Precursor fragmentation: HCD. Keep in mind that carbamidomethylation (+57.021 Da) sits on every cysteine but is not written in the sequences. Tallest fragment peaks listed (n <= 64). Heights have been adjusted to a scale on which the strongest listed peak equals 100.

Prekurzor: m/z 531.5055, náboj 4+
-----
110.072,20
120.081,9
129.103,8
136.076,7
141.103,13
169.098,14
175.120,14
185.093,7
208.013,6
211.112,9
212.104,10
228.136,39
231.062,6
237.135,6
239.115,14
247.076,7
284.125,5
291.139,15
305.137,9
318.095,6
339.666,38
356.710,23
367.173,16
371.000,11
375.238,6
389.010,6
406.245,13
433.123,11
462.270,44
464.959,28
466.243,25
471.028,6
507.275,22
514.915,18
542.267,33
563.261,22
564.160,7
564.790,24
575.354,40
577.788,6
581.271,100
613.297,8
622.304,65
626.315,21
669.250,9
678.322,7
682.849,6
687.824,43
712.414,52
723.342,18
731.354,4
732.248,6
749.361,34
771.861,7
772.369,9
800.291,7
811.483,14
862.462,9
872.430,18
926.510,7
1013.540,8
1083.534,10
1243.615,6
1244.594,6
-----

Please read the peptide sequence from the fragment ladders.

The precursor ion at m/z 531.5055 carries charge 4+, so its neutral mass is 2121.993 Da.

Start at 19.018 (water plus a proton) and follow the y series from the C-terminus:
y1 175.120: +156.102 = R
y3 375.238: +200.118 = a gap that fits L/I + S, or T + V (order open)
y4 462.270: +87.032 = S
y5 575.354: +113.084 = L/I
y6 712.414: +137.060 = H
y7 811.483: +99.069 = V
y8 926.510: +115.027 = D
y9 1013.540: +87.030 = S
Remaining mass between the last y ion and MH+: 1109.46 = an unread stretch

The b series goes from the N-terminus, and its starting value is a proton (1.007):
b2 239.115: +238.108 = a gap that fits H + T (order open)
b3 367.173: +128.058 = Q
b4 466.243: +99.070 = V
b5 581.271: +115.028 = D
b6 678.322: +97.051 = P
b7 749.361: +71.039 = A

Between the cleavages of b 749.361 and y 1013.540, by the precursor mass: 361.11 = an unread stretch

These steps get as far as <gap 238.108>QVDPA<gap 361.11>SDVHLS<gap 200.118>R, leaving the gaps open. L is written for L/I.

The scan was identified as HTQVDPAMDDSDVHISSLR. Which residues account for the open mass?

HT weighs 238.107, for the gap of 238.108.
MDD weighs 361.094, for the gap of 361.11.
SL weighs 200.116, for the gap of 200.118.
Peptide mass: 2121.975 Da (calculated).

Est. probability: 99%
Ions assigned: {"b_5": 581.271, "y_11++": 622.304, "y_6": 712.414, "y_4": 462.270, "y_12++": 687.824, "y_5": 575.354, "internal QV": 228.136, "b_6++": 339.666, "b_7": 749.361, "b_4": 466.243, "y_10++": 564.790, "y_6++": 356.710, "y_9++": 507.275, "b_5-H2O": 563.261, "imm. H": 110.072, "y_13++": 723.342, "y_14+++": 514.915, "b_3": 367.173, "b_5++": 291.139, "y_7": 811.483, "internal PA": 169.098, "b_2": 239.115, "y_1": 175.120, "internal PA-CO": 141.103, "y_7++": 406.245, "internal DDSD": 433.123, "y_9": 1013.540, "y_11-H2O++": 613.297, "b_6": 678.322, "y_8": 926.510, "internal MD": 247.076, "internal VH": 237.135, "internal DD": 231.062, "internal DDS": 318.095, "y_3": 375.238, "internal DPA": 284.125, "b_7-H2O": 731.354}